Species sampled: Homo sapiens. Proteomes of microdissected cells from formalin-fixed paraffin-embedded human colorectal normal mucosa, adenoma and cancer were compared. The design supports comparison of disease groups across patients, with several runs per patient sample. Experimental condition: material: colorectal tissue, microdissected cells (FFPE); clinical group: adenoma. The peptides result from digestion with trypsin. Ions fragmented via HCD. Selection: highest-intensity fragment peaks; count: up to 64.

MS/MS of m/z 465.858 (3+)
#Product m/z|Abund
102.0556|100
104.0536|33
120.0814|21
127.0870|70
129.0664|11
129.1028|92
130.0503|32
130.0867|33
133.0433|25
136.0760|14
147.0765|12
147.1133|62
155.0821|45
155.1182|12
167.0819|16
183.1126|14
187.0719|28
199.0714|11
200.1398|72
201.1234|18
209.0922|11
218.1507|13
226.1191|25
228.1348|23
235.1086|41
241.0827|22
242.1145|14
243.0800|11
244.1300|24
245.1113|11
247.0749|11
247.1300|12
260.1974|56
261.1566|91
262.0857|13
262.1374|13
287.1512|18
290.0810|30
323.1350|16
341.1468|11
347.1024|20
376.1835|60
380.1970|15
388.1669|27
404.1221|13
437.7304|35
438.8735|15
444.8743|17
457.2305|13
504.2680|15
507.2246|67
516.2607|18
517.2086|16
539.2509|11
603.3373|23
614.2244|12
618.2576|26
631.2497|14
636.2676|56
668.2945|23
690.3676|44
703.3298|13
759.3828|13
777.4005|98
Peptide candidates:
1. NIC(+57.02)EGGEEMDNK (99%)
Modifications: carbamidomethylation on C3
Molecular formula: C53H86N16O24S2
Calculated mass: 1394.5442 Da
Matched intensity: 48%
Source protein: DNA-directed RNA polymerase II subunit RPB1 (POLR2A, P24928)
Residues: 152-163
Observed mass: 1394.552 Da
Ions assigned: immonium E 102.0556 | y1-H2O 129.1028 | y2 261.1566 | a2 200.1398 | y4 507.2246 | y1 147.1133 | y3 376.1835 | y5 636.2676 | immonium M 104.0536 | y1-NH3 130.0867 | b3 388.1669 | y5-H2O 618.2576 | immonium C(cam) 133.0433 | y2-NH3 244.1300 | b2 228.1348 | int. C(+57.02)EG 347.1024 | b4 517.2086 | b6 631.2497 | int. C(+57.02)EGG 404.1221 | b6-NH3 614.2244 | y4-H2O^2+ 245.1113